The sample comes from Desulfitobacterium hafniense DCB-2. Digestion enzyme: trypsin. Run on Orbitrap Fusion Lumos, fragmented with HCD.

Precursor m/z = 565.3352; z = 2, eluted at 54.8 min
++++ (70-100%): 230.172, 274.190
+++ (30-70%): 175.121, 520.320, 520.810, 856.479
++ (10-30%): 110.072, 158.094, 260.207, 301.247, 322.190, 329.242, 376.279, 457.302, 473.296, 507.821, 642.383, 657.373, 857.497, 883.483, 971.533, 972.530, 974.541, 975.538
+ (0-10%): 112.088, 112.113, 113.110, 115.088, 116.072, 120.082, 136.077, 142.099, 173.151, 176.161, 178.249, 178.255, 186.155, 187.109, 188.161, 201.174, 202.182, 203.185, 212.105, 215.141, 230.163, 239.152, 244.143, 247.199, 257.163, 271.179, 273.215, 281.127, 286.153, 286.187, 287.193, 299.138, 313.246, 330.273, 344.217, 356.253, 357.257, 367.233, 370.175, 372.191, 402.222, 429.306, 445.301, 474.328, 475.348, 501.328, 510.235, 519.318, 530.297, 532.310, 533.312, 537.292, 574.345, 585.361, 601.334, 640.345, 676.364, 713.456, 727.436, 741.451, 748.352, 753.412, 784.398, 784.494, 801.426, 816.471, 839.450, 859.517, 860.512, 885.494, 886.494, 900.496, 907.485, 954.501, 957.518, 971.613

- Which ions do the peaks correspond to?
  y1 (175.12), y2 (274.19), y7 (801.43), b1 (329.24), b2 (457.30), b3 (585.36), b4 (642.38), b5 (741.45), b6 (856.48), y1-NH3 (158.09), y2-NH3 (257.16), y3-NH3 (372.19), y7-NH3 (784.40), b6-NH3 (839.45), a1 (301.25), a2 (429.31), a5 (713.46), imm. R-NH3 (112.09), cleaved tag (230.17)

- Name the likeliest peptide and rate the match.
  (tmt)-VQQGVDVR
P(correct): 98%